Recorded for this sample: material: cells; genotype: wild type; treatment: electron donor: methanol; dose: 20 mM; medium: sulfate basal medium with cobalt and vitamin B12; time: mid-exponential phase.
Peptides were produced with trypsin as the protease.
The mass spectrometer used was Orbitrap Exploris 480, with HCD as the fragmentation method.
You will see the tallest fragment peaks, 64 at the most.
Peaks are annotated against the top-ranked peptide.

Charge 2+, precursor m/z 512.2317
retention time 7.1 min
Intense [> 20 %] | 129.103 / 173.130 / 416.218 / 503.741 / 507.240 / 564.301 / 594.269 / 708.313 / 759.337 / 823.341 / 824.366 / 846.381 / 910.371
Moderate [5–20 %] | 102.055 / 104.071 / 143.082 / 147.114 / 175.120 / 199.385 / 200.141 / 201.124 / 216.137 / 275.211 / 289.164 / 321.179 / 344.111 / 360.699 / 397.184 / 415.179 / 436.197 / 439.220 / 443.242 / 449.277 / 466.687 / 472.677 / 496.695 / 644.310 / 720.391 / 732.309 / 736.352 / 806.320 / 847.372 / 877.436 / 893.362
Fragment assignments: 173.13 a2 | 175.12 y1 | 201.12 b2 | 289.16 y2 | 436.20 y3 | 507.24 y4 | 594.27 y5 | 644.31 y6-64 | 708.31 y6 | 759.34 y7-64 | 806.32 y7-17 | 823.34 y7 | 910.37 y8
Candidate peptides:
1) ISDNSAM[Oxidation]NR (very strong, 99%)
Theoretical neutral mass: 1022.4451 Da; Precursor mass error: +3.6 ppm; Explained intensity: 41%; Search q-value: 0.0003; Protein: Uncharacterized protein (C3Y92_08900, A0A4P6HKZ7); Precursor neutral mass: 1022.449 Da